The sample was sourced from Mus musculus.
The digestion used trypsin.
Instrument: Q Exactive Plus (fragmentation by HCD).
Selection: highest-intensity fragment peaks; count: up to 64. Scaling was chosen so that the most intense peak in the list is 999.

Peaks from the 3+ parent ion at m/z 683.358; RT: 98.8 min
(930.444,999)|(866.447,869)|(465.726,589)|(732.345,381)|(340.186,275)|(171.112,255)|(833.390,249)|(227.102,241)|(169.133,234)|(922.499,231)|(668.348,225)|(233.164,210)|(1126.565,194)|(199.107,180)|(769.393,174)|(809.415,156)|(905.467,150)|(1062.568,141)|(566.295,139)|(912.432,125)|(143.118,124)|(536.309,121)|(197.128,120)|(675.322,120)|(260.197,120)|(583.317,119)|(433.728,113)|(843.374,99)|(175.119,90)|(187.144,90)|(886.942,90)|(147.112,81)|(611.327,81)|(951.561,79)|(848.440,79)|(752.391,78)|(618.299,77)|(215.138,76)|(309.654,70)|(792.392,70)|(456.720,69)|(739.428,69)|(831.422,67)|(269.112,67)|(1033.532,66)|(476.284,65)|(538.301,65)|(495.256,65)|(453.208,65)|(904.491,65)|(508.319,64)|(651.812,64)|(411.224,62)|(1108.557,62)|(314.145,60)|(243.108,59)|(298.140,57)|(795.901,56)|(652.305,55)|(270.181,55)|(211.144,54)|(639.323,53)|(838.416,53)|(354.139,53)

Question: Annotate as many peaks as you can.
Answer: y1+ (175.119) | y6+ (618.299) | y6++ (309.654) | y7+ (675.322) | y8+ (732.345) | y9+ (833.390) | y10+ (930.444) | y10++ (465.726) | y12+ (1126.565) | b2+ (171.112) | b3+ (270.181) | b7+ (583.317) | b9+ (809.415) | b10+ (922.499) | y8-CH4SO+ (668.348) | y9-CH4SO+ (769.393) | y10-CH4SO+ (866.447) | y10-H2O+ (912.432) | y10-CH4SO++ (433.728) | y10-H2O++ (456.720) | y12-CH4SO+ (1062.568) | y12-H2O+ (1108.557) | y13-H2O++ (611.327) | y17-NH3++ (795.901) | b6-NH3+ (495.256) | b7-NH3+ (566.295) | b9-NH3+ (792.392) | b10-H2O+ (904.491) | b10-NH3+ (905.467) | a2+ (143.118) | int. PV-CO (169.133) | int. PV (197.128) | int. PT (199.107) | int. LP (211.144) | int. PE (227.102) | int. NGA (243.108) | int. APE (298.140) | int. NGAA (314.145) | int. PEL (340.186) | int. APEL (411.224) | int. PELPV (536.309)

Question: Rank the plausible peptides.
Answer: GIVNGAAPELPVPTGGPM[Oxidation]AGAR
Confidence: near certain

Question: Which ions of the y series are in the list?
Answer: y1, y6, y7, y8, y9, y10 and y12.

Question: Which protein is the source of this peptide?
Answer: V-type proton ATPase subunit B, brain isoform (Atp6v1b2, P62814), residues 8 to 29.

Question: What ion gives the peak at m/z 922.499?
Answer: The peak at m/z 922.499 is the ion b10+, which here means the first 10 residues (GIVNGAAPEL), charge 1+.

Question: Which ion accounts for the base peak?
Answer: m/z 930.444 represents y10+, namely the last 10 residues (PTGGPMAGAR), charge 1+.